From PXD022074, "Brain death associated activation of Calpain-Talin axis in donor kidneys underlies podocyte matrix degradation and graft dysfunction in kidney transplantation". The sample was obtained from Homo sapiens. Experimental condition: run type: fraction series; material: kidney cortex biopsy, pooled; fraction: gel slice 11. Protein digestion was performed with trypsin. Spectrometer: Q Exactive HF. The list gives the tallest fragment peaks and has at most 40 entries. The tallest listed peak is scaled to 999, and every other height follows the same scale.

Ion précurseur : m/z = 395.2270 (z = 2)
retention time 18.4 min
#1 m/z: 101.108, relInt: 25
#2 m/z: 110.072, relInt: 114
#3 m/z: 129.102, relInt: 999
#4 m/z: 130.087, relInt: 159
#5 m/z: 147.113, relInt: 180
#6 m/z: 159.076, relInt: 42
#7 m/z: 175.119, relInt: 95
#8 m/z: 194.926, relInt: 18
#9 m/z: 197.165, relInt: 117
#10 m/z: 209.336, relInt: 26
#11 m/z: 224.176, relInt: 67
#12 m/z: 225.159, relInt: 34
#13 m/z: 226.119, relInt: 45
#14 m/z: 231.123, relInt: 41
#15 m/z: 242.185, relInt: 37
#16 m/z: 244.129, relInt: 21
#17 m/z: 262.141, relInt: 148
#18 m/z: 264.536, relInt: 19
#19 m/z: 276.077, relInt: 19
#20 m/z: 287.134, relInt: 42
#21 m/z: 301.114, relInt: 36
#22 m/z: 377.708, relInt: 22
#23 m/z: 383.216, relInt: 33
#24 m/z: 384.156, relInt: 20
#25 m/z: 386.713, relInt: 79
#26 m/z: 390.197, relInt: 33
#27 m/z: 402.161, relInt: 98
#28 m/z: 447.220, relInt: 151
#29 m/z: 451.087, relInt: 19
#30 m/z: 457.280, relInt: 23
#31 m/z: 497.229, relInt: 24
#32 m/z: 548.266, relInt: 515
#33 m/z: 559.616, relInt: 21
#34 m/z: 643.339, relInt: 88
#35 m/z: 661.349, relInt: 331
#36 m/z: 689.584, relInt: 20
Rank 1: KLTGGADK
Confidence: 99%
Elemental formula: C33H60N10O12 | Monoisotopic mass: 788.4392 Da | Error: +0.3 ppm | Explained intensity: 80% | Bond coverage: 7 of 7 | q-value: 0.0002 | Species: Homo sapiens | Precursor neutral mass: 788.439 Da | Stretches of unproven order: none
Marked peaks: a1 at 101.11; y1-18 at 129.10; y1-17 at 130.09; y1 at 147.11; TG internal at 159.08; b2-18 at 224.18; b2-17 at 225.16; b2 at 242.19; y2-18 at 244.13; y2 at 262.14; TGGA internal at 287.13; GGAD internal at 301.11; precursor-17^2 at 386.71; y4 at 390.20; y5 at 447.22; b5 at 457.28; y6 at 548.27; b7 at 643.34; y7 at 661.35